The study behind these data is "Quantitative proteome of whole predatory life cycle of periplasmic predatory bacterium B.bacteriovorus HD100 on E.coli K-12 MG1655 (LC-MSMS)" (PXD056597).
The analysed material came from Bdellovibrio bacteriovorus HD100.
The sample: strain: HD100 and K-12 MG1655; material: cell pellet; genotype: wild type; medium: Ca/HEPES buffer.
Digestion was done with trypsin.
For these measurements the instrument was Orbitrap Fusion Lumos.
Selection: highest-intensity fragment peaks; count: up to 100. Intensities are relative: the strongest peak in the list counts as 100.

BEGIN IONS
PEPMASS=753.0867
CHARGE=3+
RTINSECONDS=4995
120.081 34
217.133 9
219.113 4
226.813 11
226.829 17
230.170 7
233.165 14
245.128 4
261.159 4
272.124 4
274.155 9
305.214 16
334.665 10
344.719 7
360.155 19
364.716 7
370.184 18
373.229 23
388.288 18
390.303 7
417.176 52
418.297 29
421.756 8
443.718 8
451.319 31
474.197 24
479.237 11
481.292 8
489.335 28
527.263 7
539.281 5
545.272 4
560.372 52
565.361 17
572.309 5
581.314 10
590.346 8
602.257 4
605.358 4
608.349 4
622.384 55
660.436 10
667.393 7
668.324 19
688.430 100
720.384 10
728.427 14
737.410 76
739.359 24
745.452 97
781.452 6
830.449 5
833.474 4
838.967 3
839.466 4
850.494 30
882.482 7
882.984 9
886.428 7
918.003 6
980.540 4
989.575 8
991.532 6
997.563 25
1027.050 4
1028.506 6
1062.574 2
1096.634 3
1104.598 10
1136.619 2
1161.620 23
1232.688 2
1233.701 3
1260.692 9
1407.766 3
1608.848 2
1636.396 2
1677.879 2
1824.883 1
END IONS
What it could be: {"[TMTpro]-IAAQGPFDGVFIDGNK[TMTpro]": "almost certain"}
Mods: a TMTpro tag on the N-terminus and a TMTpro tag on K16
Calculated monoisotopic mass: 2256.2400 Da
Error: -0.7 ppm
Cleavages seen: 14 of 15
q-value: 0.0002
Organism: Bdellovibrio bacteriovorus
Neutral mass: 2256.238 Da
Order not shown by the fragments: P6-F7
Fragment ions:
688.430 b4
745.452 b5
737.410 y4
622.384 y3
560.372 b3
417.176 internal GPFD
120.081 Imm-F
451.319 y1
850.494 y5
418.297 b1
489.335 b2
997.563 y6
1161.620 b9
360.155 internal PFD
565.361 y2
305.214 intact tag
233.165 internal FI-CO
728.427 b5-NH3
660.436 a4
720.384 y4-NH3
1104.598 b8
1260.692 b10
217.133 internal PF-CO
989.575 b7
390.303 a1
605.358 y3-NH3
272.124 internal DGV
833.474 y5-NH3
261.159 internal FI
245.128 internal PF
980.540 y6-NH3
1233.701 a10 M+1
1407.766 b11
1096.634 y7
1232.688 a10
1136.619 y8-NH3